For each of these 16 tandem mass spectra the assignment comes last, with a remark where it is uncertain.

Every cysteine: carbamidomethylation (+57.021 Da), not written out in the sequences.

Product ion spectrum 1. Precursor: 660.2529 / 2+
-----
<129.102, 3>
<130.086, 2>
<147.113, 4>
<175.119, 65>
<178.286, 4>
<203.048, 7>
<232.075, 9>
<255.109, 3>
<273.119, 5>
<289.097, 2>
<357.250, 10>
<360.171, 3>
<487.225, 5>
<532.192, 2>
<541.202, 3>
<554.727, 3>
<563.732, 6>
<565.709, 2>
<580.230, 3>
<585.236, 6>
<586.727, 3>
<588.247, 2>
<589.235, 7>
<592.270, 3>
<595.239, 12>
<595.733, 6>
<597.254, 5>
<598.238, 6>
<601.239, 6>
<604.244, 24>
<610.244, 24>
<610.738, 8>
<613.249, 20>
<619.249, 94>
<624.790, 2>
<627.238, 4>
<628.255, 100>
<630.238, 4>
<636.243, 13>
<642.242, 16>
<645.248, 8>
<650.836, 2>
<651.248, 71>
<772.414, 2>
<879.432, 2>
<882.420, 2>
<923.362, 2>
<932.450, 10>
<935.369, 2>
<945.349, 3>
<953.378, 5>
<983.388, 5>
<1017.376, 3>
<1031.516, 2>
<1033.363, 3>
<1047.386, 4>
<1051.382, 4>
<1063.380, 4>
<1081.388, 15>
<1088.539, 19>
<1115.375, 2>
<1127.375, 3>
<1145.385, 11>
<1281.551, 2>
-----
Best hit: not identified

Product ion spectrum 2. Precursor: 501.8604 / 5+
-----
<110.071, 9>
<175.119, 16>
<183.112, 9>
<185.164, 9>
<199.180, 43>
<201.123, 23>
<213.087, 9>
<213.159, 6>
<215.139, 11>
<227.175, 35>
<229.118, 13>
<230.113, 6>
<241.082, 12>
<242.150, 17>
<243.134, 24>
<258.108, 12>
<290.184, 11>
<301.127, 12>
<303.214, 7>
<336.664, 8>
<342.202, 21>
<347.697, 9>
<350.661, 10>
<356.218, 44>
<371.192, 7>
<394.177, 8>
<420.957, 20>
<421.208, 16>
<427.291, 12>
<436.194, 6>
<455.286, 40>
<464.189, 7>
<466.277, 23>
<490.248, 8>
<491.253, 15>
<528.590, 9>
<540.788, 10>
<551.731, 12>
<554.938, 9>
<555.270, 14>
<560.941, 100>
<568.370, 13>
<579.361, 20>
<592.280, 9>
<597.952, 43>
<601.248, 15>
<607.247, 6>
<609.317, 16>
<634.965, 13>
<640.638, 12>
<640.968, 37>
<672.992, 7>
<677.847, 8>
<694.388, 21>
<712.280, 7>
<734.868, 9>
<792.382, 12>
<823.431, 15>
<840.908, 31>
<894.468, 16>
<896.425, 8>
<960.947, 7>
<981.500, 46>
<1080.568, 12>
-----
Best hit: unassigned

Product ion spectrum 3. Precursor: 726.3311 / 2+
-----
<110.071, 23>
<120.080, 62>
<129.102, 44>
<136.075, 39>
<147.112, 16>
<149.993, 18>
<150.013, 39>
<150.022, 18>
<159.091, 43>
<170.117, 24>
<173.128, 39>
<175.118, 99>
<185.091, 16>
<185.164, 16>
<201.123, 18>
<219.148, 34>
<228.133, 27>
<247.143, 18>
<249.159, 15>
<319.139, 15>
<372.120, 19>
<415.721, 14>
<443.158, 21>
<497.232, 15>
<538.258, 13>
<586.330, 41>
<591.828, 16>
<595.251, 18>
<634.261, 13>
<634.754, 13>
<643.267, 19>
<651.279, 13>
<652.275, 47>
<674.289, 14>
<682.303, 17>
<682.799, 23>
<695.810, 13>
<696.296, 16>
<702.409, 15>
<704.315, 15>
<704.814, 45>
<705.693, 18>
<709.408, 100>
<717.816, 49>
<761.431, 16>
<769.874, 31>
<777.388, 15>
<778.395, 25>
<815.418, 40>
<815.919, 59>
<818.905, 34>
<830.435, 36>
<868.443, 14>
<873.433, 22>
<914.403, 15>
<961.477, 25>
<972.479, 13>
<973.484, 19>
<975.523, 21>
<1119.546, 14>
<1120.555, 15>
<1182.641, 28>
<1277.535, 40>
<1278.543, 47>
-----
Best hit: unassigned

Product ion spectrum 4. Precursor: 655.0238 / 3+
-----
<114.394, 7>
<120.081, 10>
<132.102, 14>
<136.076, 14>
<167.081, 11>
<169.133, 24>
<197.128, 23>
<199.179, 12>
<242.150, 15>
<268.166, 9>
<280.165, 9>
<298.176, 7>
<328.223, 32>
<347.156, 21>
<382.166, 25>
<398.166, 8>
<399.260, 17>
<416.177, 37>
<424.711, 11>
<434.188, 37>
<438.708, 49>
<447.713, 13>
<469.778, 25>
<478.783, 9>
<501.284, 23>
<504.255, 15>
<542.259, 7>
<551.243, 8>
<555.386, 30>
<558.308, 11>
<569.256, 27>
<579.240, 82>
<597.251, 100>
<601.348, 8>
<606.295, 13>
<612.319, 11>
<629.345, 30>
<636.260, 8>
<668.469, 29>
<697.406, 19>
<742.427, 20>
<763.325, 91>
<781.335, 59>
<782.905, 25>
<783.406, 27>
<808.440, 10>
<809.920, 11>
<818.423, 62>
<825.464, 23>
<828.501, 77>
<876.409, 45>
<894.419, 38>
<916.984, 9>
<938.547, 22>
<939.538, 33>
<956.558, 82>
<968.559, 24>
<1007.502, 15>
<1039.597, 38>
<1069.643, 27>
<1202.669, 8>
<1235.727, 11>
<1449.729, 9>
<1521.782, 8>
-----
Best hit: unknown

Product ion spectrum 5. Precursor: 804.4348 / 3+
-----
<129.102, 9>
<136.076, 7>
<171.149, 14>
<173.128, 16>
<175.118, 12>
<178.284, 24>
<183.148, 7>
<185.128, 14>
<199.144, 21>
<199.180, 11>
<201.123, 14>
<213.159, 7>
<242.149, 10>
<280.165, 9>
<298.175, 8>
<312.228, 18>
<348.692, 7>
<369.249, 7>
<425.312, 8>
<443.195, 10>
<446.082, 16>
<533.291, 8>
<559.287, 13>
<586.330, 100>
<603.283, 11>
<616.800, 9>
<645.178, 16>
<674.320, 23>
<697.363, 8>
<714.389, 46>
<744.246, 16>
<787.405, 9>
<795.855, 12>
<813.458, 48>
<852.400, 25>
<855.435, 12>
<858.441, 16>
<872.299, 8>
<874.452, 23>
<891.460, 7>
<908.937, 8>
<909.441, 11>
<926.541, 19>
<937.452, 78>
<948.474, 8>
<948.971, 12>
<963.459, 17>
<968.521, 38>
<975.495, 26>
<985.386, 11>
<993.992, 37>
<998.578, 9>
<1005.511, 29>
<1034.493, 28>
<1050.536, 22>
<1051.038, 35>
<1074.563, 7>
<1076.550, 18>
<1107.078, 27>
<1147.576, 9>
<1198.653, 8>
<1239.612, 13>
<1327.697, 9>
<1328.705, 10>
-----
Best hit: no confident match

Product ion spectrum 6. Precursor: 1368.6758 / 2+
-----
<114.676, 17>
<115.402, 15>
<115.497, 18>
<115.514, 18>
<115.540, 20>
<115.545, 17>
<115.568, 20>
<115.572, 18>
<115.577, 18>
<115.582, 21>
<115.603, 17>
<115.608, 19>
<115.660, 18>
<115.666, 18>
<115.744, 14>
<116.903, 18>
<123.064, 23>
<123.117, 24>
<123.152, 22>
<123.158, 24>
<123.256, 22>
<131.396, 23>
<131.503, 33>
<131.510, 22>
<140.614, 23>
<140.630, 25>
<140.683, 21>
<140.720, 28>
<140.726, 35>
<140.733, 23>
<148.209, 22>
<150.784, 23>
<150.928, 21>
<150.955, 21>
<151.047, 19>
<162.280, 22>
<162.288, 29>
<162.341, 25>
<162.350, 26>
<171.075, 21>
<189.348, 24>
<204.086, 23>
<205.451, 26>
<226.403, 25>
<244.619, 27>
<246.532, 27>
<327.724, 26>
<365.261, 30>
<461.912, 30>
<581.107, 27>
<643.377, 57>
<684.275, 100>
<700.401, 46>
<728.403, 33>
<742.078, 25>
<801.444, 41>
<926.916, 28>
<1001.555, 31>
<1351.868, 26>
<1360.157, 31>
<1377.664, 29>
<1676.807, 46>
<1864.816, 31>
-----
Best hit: QGAACNVLFVNSVDMESLTGPQAISK - 60%
Ion assignments: {"y6": 643.377, "b7-NH3": 684.275, "y7": 700.401, "y8": 801.444, "y10": 1001.555, "prec-NH3++": 1360.157, "y16": 1676.807}

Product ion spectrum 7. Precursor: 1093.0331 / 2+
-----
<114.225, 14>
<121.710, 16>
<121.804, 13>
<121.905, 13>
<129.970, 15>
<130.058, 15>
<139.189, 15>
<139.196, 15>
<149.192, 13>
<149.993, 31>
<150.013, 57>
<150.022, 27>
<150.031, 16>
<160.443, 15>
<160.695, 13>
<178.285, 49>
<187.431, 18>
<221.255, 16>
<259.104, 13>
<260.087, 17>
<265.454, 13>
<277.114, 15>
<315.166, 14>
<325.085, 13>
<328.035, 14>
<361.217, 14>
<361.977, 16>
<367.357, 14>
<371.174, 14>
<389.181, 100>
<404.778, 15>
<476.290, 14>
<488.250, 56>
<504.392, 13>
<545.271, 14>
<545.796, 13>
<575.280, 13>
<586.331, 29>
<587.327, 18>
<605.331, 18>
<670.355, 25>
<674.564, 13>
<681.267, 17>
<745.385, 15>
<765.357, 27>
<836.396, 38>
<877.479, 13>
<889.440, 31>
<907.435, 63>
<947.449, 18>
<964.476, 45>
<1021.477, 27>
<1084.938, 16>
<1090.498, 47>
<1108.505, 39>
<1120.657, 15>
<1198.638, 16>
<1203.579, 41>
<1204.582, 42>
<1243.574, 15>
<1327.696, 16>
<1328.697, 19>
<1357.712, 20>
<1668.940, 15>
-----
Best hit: unknown

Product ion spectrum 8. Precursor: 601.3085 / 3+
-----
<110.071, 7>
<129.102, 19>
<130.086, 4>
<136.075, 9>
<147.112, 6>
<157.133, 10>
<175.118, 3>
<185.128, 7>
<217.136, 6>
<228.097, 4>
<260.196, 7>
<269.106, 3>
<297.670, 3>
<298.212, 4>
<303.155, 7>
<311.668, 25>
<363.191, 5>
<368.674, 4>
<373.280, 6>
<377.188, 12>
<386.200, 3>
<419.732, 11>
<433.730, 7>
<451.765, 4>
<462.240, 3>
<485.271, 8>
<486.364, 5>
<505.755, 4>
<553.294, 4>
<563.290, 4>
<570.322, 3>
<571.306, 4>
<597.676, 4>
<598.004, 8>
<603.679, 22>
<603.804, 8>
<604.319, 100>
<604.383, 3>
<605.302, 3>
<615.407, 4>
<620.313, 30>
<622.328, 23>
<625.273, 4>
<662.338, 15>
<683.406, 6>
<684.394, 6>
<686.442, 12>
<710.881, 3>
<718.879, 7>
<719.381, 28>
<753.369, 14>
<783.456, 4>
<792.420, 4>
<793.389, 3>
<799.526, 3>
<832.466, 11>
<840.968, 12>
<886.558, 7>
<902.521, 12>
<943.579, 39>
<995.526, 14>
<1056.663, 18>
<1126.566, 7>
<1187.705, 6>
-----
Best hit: no peptide assigned

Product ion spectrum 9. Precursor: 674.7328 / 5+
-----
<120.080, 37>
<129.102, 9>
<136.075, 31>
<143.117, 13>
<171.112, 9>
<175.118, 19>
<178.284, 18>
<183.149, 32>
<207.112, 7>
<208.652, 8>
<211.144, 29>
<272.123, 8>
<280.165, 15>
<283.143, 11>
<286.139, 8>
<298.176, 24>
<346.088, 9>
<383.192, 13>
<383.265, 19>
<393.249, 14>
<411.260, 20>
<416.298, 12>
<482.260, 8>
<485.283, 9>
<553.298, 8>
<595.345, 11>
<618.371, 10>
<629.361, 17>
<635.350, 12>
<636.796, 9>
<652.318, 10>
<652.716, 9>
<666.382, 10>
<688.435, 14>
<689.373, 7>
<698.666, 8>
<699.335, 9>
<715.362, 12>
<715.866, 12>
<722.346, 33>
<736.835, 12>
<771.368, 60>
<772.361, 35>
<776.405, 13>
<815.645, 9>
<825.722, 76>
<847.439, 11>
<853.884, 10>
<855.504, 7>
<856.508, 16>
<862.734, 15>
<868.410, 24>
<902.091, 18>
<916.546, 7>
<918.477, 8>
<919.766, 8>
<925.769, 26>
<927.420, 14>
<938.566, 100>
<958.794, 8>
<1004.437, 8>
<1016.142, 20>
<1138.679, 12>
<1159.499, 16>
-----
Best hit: no confident match

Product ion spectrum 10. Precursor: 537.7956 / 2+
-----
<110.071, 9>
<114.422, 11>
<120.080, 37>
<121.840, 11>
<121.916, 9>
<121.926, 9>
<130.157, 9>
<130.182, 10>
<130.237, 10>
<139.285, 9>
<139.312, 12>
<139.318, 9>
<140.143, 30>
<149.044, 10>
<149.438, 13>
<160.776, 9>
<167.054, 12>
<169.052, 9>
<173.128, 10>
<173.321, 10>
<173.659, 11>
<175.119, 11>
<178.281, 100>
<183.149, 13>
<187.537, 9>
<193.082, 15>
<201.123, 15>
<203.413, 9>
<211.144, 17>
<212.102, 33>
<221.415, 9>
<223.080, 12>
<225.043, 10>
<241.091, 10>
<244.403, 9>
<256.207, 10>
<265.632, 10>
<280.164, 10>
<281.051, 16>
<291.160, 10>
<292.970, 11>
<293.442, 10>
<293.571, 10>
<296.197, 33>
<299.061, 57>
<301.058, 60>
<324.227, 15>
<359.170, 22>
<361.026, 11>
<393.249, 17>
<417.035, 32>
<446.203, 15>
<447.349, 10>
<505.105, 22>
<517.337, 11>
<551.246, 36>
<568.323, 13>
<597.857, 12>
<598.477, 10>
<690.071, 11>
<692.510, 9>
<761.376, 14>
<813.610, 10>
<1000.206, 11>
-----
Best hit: none found

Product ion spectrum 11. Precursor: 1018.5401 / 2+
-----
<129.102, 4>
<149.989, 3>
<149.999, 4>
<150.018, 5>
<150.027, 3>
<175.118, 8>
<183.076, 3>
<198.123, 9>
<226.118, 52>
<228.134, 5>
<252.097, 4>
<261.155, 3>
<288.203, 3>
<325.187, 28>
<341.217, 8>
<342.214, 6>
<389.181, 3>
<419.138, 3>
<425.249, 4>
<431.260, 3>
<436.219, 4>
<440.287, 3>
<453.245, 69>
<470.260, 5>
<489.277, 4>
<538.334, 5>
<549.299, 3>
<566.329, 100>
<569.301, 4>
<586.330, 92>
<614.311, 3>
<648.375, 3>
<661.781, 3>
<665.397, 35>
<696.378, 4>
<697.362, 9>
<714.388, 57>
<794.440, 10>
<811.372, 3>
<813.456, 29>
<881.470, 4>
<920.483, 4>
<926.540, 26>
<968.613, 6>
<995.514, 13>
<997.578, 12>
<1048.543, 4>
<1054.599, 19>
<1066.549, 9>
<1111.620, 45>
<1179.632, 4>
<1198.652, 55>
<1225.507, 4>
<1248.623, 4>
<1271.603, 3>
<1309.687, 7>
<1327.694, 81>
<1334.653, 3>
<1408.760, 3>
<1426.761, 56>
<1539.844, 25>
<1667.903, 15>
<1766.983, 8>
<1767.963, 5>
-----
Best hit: no reliable match

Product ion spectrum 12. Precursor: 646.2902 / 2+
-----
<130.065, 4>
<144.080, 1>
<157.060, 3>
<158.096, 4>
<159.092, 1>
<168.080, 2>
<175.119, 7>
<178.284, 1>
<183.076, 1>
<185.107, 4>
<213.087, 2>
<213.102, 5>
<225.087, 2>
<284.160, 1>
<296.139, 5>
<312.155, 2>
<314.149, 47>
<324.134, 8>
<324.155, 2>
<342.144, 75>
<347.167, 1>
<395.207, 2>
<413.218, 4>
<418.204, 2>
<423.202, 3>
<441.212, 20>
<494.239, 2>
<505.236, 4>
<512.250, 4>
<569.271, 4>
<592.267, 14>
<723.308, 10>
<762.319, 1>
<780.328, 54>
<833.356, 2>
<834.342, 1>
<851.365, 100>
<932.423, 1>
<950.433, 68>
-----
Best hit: unidentified

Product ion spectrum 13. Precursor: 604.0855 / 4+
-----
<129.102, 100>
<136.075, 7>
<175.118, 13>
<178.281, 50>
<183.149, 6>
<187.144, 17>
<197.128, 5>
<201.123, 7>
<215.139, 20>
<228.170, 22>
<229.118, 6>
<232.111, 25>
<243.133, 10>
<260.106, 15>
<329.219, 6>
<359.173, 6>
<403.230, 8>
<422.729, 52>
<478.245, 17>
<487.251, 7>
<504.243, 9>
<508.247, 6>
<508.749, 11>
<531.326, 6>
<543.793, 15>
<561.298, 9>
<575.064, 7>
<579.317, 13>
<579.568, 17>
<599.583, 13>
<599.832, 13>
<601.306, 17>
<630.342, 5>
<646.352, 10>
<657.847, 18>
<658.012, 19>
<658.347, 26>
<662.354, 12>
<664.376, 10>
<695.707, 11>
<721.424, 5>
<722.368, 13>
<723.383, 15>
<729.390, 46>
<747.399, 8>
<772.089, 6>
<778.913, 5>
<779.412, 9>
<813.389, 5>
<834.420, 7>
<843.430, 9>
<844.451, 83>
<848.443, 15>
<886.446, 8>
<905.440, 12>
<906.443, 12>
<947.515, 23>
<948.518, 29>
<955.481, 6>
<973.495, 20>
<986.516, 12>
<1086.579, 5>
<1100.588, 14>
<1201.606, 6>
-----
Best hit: ELVRKPYVLNDLEAEASLPEK - 30%
Ion assignments: {"y1-H2O": 129.102, "imm(Y)": 136.075, "a2": 215.139, "b2": 243.133, "y8++": 422.729, "y9-H2O++": 478.245, "y9++": 487.251, "y10++": 543.793, "prec-H2O++++": 599.583, "prec-NH3++++": 599.832, "y11++": 601.306, "b11++": 664.376, "y8": 844.451, "y9-H2O": 955.481, "y9": 973.495, "y10": 1086.579, "y11": 1201.606}

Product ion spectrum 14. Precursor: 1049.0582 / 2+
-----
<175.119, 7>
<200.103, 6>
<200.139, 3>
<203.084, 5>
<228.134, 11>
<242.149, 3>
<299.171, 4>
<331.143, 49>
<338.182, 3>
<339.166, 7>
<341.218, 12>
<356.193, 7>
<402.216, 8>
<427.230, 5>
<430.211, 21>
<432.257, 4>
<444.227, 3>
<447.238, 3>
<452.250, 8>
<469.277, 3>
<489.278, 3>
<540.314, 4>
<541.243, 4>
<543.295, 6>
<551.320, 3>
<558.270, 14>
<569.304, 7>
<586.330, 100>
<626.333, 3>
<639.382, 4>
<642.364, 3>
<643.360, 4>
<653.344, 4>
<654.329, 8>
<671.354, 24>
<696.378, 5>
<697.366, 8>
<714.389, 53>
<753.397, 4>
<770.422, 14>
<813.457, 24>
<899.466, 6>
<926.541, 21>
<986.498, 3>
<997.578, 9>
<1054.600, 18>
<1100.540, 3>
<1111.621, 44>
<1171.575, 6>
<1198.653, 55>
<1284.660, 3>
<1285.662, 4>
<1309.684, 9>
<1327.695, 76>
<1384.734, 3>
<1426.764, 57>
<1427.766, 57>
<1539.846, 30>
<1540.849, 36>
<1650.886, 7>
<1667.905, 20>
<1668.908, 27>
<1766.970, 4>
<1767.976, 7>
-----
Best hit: no reliable match

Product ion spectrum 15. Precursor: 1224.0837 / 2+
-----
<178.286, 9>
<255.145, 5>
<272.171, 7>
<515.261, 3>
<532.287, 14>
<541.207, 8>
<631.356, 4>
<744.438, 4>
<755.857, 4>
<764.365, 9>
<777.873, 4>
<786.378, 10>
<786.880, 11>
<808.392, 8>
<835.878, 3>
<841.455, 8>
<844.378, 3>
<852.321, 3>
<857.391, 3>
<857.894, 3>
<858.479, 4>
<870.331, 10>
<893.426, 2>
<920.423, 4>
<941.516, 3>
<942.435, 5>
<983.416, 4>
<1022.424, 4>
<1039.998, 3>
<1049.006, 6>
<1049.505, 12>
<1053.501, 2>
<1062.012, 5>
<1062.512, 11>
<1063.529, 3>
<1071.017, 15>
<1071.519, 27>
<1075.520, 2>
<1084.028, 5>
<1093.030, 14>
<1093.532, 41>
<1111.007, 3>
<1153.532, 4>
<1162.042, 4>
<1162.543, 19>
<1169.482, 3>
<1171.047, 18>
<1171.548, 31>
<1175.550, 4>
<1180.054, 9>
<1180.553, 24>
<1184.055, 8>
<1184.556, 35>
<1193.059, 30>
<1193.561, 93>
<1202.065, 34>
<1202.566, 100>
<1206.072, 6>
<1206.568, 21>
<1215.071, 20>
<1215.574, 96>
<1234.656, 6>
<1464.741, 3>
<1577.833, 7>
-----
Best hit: none found

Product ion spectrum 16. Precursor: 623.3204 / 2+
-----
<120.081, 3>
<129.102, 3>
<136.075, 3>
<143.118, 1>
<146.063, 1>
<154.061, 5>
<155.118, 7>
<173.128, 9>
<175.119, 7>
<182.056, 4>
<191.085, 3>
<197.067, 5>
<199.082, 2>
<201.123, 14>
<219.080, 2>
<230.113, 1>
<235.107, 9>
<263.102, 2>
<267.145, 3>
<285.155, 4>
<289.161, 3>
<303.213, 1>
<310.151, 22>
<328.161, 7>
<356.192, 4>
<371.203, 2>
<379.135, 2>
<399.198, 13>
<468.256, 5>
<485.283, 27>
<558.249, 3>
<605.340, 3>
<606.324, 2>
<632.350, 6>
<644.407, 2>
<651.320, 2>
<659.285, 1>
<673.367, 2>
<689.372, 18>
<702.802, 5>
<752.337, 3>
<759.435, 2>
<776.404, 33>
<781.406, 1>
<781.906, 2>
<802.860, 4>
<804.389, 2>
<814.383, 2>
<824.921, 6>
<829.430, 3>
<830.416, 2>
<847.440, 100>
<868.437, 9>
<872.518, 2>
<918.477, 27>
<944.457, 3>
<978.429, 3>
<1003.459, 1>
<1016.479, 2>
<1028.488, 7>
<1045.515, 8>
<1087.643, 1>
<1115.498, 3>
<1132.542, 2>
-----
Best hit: unknown

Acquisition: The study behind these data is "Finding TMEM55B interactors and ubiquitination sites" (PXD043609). Sample source (organism): Homo sapiens. The study asks how the lysosomal protein TMEM55B coordinates cellular responses to oxidative stress. GFP-tagged TMEM55B (wild type or the PPXY-motif mutant P66A) was immunoprecipitated from U2OS cells treated with or without sodium arsenite, and the interactors and ubiquitination sites of TMEM55B were identified by mass spectrometry. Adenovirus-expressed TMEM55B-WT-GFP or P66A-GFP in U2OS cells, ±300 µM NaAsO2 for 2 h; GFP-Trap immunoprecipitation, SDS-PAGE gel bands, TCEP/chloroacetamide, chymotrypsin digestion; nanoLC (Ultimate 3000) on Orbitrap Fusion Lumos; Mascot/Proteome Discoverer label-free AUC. Spectra from Orbitrap Fusion Lumos, fragmentation method HCD.